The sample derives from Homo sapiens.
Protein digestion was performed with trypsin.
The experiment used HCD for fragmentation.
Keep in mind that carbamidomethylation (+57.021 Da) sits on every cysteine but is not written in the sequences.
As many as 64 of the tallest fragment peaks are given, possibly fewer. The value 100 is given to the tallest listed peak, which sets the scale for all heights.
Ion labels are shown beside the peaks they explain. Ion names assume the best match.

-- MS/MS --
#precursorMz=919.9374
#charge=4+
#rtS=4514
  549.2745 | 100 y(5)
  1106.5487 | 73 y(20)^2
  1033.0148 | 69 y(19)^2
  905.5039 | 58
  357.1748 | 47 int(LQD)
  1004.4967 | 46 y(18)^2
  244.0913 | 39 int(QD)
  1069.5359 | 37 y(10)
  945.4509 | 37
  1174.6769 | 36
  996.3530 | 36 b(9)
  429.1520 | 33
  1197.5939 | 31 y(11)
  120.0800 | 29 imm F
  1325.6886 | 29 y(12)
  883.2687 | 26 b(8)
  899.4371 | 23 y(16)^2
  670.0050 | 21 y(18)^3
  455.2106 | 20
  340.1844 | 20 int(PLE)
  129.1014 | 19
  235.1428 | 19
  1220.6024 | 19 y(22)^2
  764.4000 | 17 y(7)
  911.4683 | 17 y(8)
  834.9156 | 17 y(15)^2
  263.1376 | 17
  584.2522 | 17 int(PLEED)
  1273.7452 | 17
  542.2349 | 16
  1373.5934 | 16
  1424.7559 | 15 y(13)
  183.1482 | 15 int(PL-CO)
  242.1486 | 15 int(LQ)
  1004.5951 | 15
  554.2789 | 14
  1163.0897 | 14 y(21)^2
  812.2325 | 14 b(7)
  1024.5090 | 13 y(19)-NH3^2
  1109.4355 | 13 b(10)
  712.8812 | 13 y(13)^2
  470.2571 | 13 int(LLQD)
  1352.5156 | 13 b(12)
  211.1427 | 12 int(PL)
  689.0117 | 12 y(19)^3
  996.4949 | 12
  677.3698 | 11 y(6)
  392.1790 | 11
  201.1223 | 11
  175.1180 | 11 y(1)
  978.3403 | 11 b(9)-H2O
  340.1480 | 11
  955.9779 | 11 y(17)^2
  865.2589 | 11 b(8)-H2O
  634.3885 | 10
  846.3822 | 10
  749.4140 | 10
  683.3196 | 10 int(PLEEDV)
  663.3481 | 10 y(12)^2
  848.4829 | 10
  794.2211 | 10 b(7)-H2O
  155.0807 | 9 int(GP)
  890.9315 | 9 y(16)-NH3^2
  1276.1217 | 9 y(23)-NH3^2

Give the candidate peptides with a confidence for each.
ASSDCCMALLQDIFGPLEEDVKQGTFSKPGGYR
ID confidence: high

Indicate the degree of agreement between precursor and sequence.
The deviation from the calculated m/z of 919.9325 is +5.4 ppm.

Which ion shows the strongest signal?
m/z 549.2745 represents y(5), namely the last 5 residues (PGGYR), charge 1+.